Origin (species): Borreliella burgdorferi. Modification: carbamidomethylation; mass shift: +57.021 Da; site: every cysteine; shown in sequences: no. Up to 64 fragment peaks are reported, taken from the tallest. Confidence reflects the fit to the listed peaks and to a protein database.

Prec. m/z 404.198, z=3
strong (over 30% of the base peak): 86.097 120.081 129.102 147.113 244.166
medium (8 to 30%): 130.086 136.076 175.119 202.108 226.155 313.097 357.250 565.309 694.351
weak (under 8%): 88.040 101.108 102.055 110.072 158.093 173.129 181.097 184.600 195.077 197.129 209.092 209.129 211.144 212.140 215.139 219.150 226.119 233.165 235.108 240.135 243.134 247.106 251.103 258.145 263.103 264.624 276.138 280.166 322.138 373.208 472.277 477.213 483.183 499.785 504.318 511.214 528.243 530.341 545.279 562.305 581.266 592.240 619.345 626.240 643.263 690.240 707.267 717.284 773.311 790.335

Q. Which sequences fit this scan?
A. M[Oxidation]KSNDDFIPK [almost certain]

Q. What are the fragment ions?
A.
mz,ion
86.097,imm(L/I)
88.040,imm(D)
101.108,imm(K)
120.081,imm(F)
129.102,y1-H2O
130.086,y1-NH3
147.113,y1
211.144,internal IP
212.140,b2-CH4SO
226.155,y2-H2O
235.108,internal DF-CO
244.166,y2
263.103,internal DF
276.138,b2
357.250,y3
477.213,b4
504.318,y4
528.243,b5-CH4SO
592.240,b5
619.345,y5
643.263,b6-CH4SO
690.240,b6-NH3
707.267,b6
790.335,b7-CH4SO

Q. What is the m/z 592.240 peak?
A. Ion b5 is the peak at m/z 592.240: the first 5 residues (MKSND), charge 1+.

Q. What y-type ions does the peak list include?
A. y1, y2, y3, y4 and y5.